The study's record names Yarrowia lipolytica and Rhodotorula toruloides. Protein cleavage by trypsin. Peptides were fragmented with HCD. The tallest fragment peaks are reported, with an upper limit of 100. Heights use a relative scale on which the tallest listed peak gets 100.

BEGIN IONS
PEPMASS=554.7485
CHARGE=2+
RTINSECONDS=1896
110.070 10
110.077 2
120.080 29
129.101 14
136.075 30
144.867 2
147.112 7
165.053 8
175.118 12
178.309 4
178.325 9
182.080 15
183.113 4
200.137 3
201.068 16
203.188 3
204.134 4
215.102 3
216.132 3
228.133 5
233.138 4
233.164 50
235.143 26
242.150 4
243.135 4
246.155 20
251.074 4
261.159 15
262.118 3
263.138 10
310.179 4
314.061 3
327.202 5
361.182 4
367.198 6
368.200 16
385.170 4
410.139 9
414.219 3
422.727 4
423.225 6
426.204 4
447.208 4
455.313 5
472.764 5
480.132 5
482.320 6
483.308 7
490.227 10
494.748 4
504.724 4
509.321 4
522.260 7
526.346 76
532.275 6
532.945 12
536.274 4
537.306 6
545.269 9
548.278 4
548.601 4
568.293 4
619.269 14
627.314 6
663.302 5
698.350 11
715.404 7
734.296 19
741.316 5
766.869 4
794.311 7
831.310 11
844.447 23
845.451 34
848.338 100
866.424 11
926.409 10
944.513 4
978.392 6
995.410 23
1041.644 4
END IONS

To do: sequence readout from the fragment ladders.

The uncharged mass of the precursor at m/z 554.7485 (2+) is 1107.482 Da.

Take water plus a proton (19.018) as the start and read the y series from the C-terminus:
y1 175.118: +156.100 = R
y2 246.155: +71.037 = A
y3 361.182: +115.027 = D
y ion 734.296: +373.114 = unidentified residues
y ion 848.338: +114.042 = N
y ion 995.410: +147.072 = F
From the last y ion to the intact peptide (MH+): 113.08 = L/I

b series | from N-terminus | start H+ (1.007):
b2 261.159: +260.152 = a gap that fits F + L/I (order open)
b4 490.227: +229.068 = a gap that fits D + N (order open)
b5 619.269: +129.042 = E

Between the cleavages of b 490.227 and y 734.296, by the precursor mass: 115.03 = D
Between the cleavages of b 619.269 and y 361.182, by the precursor mass: 129.05 = E

The match is LFNDEEDAR (calculated mass 1107.483 Da). Note that the steps do not separate L from I.

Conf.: secure
Labelled peaks: immonium F 120.080; y1 175.118; a2 233.164; y2 246.155; b2 261.159; y3 361.182; b4 490.227; b5 619.269; y6 734.296; y7-NH3 831.310; y7 848.338; y8-NH3 978.392; y8 995.410